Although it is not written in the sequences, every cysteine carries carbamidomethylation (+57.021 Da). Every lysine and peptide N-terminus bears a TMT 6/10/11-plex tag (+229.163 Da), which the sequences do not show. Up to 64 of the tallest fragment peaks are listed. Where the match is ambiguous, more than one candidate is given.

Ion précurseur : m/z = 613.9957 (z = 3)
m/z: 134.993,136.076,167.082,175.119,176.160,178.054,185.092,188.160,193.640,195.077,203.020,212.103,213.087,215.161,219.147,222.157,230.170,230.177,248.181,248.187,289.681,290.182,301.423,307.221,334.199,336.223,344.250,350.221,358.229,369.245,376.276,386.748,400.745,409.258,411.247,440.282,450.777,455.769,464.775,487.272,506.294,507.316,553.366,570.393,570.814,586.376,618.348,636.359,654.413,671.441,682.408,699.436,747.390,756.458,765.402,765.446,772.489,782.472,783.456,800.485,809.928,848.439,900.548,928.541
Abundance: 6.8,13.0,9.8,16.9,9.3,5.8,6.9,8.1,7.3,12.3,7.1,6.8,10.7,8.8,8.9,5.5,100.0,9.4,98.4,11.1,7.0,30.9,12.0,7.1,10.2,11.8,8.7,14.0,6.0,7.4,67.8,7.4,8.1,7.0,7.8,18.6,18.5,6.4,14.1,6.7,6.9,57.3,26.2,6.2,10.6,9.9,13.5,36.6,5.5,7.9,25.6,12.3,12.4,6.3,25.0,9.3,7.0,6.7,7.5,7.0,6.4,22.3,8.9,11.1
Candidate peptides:
1. RALETQM(ox)EEMK (0.99)
Mods: oxidation on M7 | Monoisotopic mass: 1838.9636 Da | Intensity explained: 54% | Backbone bonds with an ion: 9 of 10 | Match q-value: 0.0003 | Source protein: Myosin-11 (Myh11, O08638) | Observed mass: 1838.965 Da
Peak identities:
193.640 b1(2+)
230.170 whole tag
350.221 b4(2+)
376.276 y1
400.745 b5(2+)
440.282 b2-NH3
455.769 b6-H2O(2+)
464.775 b6(2+)
507.316 y2
553.366 b3-NH3
570.393 b3
618.348 y3-H2O
636.359 y3
671.441 a4
682.408 b4-NH3
699.436 b4
747.390 y4-H2O
765.402 y4
772.489 a5
782.472 b5-H2O
783.456 b5-NH3
800.485 b5
848.439 y5-CH4SO
900.548 a6
928.541 b6

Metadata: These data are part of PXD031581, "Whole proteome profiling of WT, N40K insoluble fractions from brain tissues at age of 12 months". This sample is of Mus musculus origin. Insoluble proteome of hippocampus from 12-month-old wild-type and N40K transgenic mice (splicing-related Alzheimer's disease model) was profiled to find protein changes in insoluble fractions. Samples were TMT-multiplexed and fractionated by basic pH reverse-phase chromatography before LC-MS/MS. Sample details: run type: fraction series; material: hippocampus; time: 12 months of age; extract: RIPA-insoluble fraction (8 M urea, 2% SDS); tmt mix: wild type and N40K transgenic; fraction: 32. enzyme=trypsin. Instrument: Q Exactive HF; fragmentation: HCD.